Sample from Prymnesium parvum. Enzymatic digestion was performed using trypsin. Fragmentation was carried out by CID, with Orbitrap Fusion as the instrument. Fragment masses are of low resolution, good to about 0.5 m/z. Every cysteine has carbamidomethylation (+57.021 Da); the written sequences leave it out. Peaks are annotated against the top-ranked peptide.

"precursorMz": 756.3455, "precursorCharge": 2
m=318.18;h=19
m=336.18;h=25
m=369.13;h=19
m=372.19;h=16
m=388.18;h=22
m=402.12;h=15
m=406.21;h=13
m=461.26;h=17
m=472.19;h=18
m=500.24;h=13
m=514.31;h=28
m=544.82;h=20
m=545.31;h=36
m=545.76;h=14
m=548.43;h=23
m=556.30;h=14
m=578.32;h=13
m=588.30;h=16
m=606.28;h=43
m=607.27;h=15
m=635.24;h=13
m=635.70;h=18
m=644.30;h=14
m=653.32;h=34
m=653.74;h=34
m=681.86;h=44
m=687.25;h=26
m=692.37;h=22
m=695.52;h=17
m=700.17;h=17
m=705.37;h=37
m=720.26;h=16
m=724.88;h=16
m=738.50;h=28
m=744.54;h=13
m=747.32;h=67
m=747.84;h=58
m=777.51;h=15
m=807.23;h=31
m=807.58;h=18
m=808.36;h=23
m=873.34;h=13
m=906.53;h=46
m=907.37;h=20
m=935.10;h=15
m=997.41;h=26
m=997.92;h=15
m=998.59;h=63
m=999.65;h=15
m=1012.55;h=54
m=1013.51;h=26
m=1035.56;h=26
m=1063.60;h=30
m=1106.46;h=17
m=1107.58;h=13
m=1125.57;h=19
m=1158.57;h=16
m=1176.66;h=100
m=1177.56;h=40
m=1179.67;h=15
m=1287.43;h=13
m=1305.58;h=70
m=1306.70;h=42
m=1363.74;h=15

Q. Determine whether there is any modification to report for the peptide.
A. The answer is no.

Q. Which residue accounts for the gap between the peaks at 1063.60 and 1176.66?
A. The observed gap, 113.06, agrees with the residue mass of leucine or isoleucine (L/I), 113.08.

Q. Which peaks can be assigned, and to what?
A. 336.18 (y(3)) | 692.37 (y(6)) | 807.23 (y(7)) | 906.53 (y(8)) | 1035.56 (y(9)) | 1106.46 (y(10)) | 635.24 (y(11)++) | 406.21 (b(3)) | 606.28 (b(5)) | 705.37 (b(6)) | 1063.60 (b(9)) | 1176.66 (b(10)) | 1305.58 (b(11)) | 653.32 (b(11)++) | 681.86 (b(12)++) | 318.18 (y(3)-H2O) | 388.18 (b(3)-H2O) | 588.30 (b(5)-H2O) | 1158.57 (b(10)-H2O) | 578.32 (a(5)) | 747.32 (p-H2O++) | 607.27 (b(5) isotope) | 907.37 (y(8) isotope) | 1107.58 (y(10) isotope) | 1177.56 (b(10) isotope) | 1306.70 (b(11) isotope)

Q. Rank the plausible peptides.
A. ELYAEVDDKIEGM
Reliability: 99%

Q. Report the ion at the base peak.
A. m/z: 1176.66 | Ion: b(10) | Description: the first 10 residues (ELYAEVDDKI), charge 1+

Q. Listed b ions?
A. b3, b5, b6, b9, b10, b11 and b12.